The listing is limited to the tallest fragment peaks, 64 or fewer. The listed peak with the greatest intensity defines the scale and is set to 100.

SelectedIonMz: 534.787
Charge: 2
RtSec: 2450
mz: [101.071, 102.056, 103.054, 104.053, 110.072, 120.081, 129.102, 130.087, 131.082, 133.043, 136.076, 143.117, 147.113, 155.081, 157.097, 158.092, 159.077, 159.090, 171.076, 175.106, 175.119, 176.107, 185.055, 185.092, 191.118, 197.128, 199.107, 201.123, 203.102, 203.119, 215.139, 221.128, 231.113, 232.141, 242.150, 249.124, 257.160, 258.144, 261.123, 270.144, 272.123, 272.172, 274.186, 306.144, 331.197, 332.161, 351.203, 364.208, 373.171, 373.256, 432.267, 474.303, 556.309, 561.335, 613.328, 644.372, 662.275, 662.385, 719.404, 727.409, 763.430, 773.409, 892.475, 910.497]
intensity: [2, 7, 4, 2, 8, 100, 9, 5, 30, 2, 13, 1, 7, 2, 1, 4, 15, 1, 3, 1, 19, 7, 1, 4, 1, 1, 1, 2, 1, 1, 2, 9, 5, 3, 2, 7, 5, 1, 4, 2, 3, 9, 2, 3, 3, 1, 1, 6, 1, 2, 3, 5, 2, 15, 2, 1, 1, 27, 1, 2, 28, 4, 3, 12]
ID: SAFTTSTVVR, probability 0.99
Molecular formula: C46H77N13O16; Theoretical neutral mass: 1067.5611 Da; Intensity explained: 69%; Bonds covered: 8 of 9; Observed mass: 1067.559 Da
Fragment annotation:
- immonium F, 120.081
- a2+, 131.082
- y1-NH3+, 158.092
- b2+, 159.077
- internal TT-CO, 175.106
- y1+, 175.119
- internal TT-H2O, 185.092
- internal TV, 201.123
- internal TT, 203.102
- internal FT-CO, 221.128
- internal FT-H2O, 231.113
- internal FT, 249.124
- y2-NH3+, 257.160
- y2+, 274.186
- b3+, 306.144
- y3+, 373.256
- y4+, 474.303
- y5+, 561.335
- y6-H2O+, 644.372
- y6+, 662.385
- y7+, 763.430
- y8+, 910.497

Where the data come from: Sample source (organism): Mus musculus. Experimental condition: strain: C57BL/6J; material: hippocampus; time: 7 days after status epilepticus induction. Peptides were generated by digestion with trypsin. Acquired on Q Exactive.